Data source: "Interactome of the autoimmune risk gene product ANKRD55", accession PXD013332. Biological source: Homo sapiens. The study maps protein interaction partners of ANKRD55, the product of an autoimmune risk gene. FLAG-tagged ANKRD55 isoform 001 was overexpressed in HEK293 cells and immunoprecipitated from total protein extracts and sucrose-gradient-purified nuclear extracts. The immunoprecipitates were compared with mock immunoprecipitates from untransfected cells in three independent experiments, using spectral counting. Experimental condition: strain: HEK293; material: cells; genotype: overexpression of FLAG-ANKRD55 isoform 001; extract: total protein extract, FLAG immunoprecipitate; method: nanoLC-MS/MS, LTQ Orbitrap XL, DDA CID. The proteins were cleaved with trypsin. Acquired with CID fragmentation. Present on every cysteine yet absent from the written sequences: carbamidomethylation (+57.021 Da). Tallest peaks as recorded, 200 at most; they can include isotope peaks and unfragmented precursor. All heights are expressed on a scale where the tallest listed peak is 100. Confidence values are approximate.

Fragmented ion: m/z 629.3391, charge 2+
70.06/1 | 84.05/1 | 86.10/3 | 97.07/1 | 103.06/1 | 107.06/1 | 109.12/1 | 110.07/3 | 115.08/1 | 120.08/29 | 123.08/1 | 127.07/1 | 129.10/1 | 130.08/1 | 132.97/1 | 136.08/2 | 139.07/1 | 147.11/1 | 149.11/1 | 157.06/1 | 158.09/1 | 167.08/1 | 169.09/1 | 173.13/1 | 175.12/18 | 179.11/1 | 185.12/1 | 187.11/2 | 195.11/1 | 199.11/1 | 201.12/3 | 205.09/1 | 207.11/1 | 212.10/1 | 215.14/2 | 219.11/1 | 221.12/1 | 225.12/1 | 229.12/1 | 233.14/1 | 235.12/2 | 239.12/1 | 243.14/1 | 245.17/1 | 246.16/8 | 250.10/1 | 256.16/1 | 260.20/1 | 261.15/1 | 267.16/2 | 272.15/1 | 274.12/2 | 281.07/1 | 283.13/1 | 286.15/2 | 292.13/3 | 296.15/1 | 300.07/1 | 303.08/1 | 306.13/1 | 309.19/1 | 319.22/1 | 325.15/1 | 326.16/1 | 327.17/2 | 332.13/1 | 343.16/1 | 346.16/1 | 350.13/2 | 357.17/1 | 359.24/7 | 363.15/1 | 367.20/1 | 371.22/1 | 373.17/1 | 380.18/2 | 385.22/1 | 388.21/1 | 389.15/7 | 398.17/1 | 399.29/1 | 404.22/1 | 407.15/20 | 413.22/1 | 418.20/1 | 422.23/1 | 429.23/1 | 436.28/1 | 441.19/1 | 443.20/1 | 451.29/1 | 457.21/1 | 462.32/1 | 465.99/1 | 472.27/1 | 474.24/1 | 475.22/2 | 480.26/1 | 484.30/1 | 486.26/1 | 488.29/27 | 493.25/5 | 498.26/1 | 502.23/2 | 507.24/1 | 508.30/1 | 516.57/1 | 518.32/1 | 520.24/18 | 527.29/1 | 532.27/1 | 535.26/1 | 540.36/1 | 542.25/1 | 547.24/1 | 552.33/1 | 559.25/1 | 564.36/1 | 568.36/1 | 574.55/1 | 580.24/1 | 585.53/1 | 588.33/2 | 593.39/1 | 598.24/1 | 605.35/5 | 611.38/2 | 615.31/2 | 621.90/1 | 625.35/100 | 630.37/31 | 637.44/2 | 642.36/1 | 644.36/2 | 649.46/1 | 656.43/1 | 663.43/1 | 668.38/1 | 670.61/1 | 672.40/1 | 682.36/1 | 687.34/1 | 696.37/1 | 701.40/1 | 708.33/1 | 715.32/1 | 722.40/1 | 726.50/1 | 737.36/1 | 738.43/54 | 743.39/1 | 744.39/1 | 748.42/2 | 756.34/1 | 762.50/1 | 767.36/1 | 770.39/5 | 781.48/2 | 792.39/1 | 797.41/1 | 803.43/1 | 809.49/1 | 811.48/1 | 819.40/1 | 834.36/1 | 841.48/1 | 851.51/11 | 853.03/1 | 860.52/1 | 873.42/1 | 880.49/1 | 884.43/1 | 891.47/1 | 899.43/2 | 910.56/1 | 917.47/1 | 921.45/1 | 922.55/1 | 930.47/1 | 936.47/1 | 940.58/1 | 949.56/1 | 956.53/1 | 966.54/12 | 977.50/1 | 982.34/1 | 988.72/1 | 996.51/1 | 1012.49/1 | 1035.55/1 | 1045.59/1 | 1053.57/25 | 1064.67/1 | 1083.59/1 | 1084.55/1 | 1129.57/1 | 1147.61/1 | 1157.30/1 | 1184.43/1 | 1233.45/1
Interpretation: GFSDIIHELAR
Est. probability: 99%
Modified residues: none; Error: +9.8 ppm; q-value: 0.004; Organism: Homo sapiens; Peptide ends: one end was not made by the enzyme; Order not shown by the fragments: G1-F2
Labelled peaks: L/I immonium at 86.10; H immonium at 110.07; F immonium at 120.08; y1-NH3 at 158.09; y1 at 175.12; y2 at 246.16; b3-H2O at 274.12; b3 at 292.13; int. FSD-H2O at 332.13; int. FSD at 350.13; y3 at 359.24; b4-H2O at 389.15; b4 at 407.15; int. SDII at 429.23; y4 at 488.29; b5-H2O at 502.23; b5 at 520.24; y9++ at 527.29; b6-H2O at 615.31; y5 at 625.35; y6 at 738.43; b7 at 770.39; y7 at 851.51; b8 at 899.43; y8 at 966.54; y9-H2O at 1035.55; y9 at 1053.57